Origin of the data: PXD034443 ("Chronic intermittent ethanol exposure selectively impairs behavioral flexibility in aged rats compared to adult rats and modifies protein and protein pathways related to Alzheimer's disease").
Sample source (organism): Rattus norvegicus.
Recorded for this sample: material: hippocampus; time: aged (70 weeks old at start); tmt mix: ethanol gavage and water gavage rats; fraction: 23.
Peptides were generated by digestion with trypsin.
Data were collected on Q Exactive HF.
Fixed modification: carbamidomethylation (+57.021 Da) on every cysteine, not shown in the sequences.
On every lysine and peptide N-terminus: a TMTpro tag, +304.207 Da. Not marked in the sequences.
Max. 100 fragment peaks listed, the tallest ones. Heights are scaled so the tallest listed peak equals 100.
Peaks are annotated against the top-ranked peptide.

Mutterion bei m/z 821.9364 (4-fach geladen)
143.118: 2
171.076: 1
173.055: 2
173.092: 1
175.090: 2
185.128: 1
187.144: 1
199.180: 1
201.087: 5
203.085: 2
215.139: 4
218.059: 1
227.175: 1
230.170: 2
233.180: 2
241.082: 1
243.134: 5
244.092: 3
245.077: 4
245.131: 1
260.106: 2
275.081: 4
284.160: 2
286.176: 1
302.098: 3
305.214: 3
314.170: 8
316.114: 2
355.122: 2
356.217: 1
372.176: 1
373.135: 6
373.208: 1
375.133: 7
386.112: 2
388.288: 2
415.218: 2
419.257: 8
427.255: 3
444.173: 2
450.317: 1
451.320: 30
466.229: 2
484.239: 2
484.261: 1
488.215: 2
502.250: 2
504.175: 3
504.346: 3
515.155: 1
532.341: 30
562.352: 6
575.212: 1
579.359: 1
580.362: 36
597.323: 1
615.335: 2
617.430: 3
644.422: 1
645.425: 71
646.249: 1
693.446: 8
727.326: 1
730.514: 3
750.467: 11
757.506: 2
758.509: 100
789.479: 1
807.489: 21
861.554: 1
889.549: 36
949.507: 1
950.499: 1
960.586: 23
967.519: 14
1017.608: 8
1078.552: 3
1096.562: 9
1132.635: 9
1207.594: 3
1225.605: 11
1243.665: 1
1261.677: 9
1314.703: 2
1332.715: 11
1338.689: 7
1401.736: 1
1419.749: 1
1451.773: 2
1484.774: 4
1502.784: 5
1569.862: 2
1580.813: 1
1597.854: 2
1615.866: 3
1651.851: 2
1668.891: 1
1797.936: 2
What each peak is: 451.320 = y1 +K; 580.362 = y2 +E; 693.446 = y3 +L; 750.467 = y4 +G; 807.489 = y5 +G; 967.519 = y6 +C; 484.261 = y6++; 1096.562 = y7 +E; 1225.605 = y8 +E; 1338.689 = y9 +I; 1451.773 = y10 +I; 1580.813 = y11 +E; 1651.851 = y12 +A; 419.257 = b1 +N; 532.341 = b2 +I; 645.425 = b3 +L; 758.509 = b4 +I; 889.549 = b5 +M; 960.586 = b6 +A; 1017.608 = b7 +G; 1132.635 = b8 +D; 1261.677 = b9 +E; 1332.715 = b10 +A; 1419.749 = b11 +S; 562.352 = y2-H2O; 789.479 = y5-H2O; 949.507 = y6-H2O; 950.499 = y6-NH3; 1078.552 = y7-H2O; 1207.594 = y8-H2O; 1243.665 = b9-H2O; 1314.703 = b10-H2O; 1401.736 = b11-H2O; 1502.784 = b12-H2O; 1615.866 = b13-H2O; 504.346 = a2; 617.430 = a3; 730.514 = a4; 861.554 = a5; 173.055 = GD internal; 173.092 = EA-CO internal; 175.090 = MA-CO internal; 185.128 = IA internal; 187.144 = TI-CO internal; 199.180 = IL-CO internal; 201.087 = EA internal; 203.085 = MA internal; 215.139 = TI internal; 218.059 = CG internal; 227.175 = IL internal; 243.134 = EI internal; 244.092 = AGD internal; 245.077 = DE internal; 245.131 = IM internal; 260.106 = MAG internal; 275.081 = CGG internal; 286.176 = TIA internal; 302.098 = GDE internal; 314.170 = IAE internal; 316.114 = DEA internal; 356.217 = EII internal; 372.176 = IEE internal; 373.135 = AGDE internal; 373.208 = ASTI internal; 375.133 = MAGD internal; 415.218 = TIAE internal; 427.255 = IAEI internal; 305.214 = tag ion
Peptide matches:
- NILIMAGDEASTIAEIIEECGGLEK - confident, 99%
Modified residues: only the fixed ones; Calculated monoisotopic mass: 3283.7177 Da; Mass error: -0.4 ppm; Share of listed intensity explained: 92%; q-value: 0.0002; Protein match: Importin subunit alpha (Kpna3, Q56R18); Residues: 437-461; Precursor neutral mass: 3283.716 Da